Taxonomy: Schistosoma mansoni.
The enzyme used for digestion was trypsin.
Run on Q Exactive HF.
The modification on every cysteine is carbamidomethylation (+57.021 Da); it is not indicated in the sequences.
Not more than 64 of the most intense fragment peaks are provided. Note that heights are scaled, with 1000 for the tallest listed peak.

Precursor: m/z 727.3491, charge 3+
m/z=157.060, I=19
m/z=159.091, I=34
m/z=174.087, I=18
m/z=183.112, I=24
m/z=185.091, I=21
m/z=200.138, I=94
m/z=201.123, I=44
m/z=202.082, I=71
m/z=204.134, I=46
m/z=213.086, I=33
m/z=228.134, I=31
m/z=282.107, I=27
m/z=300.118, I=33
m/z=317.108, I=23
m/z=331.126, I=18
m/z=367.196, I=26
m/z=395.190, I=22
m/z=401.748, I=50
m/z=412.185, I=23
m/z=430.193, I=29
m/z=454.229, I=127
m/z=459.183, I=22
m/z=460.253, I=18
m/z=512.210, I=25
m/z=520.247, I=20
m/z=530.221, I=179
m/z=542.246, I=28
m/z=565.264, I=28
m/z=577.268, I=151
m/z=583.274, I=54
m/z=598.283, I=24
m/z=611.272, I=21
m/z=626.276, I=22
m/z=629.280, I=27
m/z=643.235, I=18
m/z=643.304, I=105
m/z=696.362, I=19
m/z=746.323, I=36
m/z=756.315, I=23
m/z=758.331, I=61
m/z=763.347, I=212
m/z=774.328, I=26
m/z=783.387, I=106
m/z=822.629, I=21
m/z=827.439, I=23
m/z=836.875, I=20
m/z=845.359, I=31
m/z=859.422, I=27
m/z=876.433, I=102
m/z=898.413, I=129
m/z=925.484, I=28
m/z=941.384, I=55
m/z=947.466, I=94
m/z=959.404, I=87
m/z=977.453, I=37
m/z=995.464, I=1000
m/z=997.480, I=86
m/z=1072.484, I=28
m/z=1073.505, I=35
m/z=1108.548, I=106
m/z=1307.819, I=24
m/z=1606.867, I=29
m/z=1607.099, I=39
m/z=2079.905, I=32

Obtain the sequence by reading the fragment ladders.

The precursor sits at m/z 727.3491 with charge 3+, so the neutral mass is 2179.025 Da.

The y ladder begins at 19.018 (water plus a proton) and is read from the C-terminus:
y2 204.134: +185.116 = possibly G + K
y3 367.196: +163.062 = Y
y4 454.229: +87.033 = S
y5 583.274: +129.045 = E
y7 783.387: +200.113 = possibly L/I + S, or T + V
y8 898.413: +115.026 = D
y9 995.464: +97.051 = P
y10 1108.548: +113.084 = L/I
Intact peptide (MH+) less the final y ion: 1071.48 = residues not identified by this step

b-ion series, N-terminus onward, starting at 1.007 (a proton):
b2 202.082: +201.075 = possibly N + S
b3 331.126: +129.044 = E
b4 459.183: +128.057 = Q
b5 530.221: +71.038 = A
b6 643.304: +113.083 = L/I
b7 758.331: +115.027 = D
b8 845.359: +87.028 = S
b9 959.404: +114.045 = N
b10 1072.484: +113.080 = L/I

These singly charged ions give only part of the sequence: (201.075 Da)EQALDSNLLPD(200.113 Da)ESY(185.116 Da). Each L may be isoleucine.

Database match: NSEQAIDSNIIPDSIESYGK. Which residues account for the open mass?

- NS: calculated 201.075, observed 201.075
- SI: calculated 200.116, observed 200.113
- GK: calculated 185.116, observed 185.116
Calculated mass 2179.028 Da; observed 2179.025 Da.

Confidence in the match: 0.99
Ion assignments: 174.09 (a2), 183.11 (SI-H2O internal), 185.09 (PD-CO internal), 200.14 (NI-CO internal), 201.12 (SI internal), 202.08 (b2), 204.13 (y2), 213.09 (PD internal), 228.13 (NI internal), 282.11 (PDS-H2O internal), 300.12 (PDS internal), 317.11 (DSN internal), 331.13 (b3), 367.20 (y3), 430.19 (IDSN internal), 454.23 (y4), 459.18 (b4), 512.21 (b5-H2O), 530.22 (b5), 542.25 (PDSIE internal), 565.26 (y5-H2O), 583.27 (y5), 626.28 (b6-NH3), 629.28 (PDSIES internal), 643.30 (b6), 758.33 (b7), 783.39 (y7), 845.36 (b8), 898.41 (y8), 959.40 (b9), 977.45 (y9-H2O), 995.46 (y9), 1072.48 (b10), 1108.55 (y10)